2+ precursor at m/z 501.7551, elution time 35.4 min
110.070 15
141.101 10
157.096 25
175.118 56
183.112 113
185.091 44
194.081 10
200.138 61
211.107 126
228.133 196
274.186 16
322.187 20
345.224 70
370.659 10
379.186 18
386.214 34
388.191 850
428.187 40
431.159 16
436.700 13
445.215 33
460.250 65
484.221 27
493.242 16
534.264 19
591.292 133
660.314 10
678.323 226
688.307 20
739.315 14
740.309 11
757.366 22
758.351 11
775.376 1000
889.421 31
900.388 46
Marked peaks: 175.118 (y1); 274.186 (y2); 345.224 (y3); 460.250 (y4); 591.292 (y5); 678.323 (y6); 775.376 (y7); 388.191 (y7²⁺); 889.421 (y8); 445.215 (y8²⁺); 228.133 (b2); 660.314 (y6-H2O); 757.366 (y7-H2O); 758.351 (y7-NH3); 379.186 (y7-H2O²⁺); 436.700 (y8-NH3²⁺); 211.107 (b2-NH3); 200.138 (a2); 493.242 (p-NH3²⁺); 157.096 (internal PS-CO); 185.091 (internal PS); 431.159 (internal PSMD)
Likeliest peptide: LNPSMDAVR
Assignment confidence: very high
Close rivals: none close
Precursor error: -0.8 ppm; Explained intensity: 89%; Bonds covered: 8 of 8; Organism: Rhodotorula toruloides; Neutral mass: 1001.496 Da

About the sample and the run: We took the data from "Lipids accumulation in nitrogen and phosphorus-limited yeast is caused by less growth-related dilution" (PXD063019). The study covers Yarrowia lipolytica and Rhodotorula toruloides. The sample: strain: IFO0880; material: cells; method: label-free data-dependent acquisition, Orbitrap Fusion Lumos. Digestion: trypsin. Fragmentation type: HCD.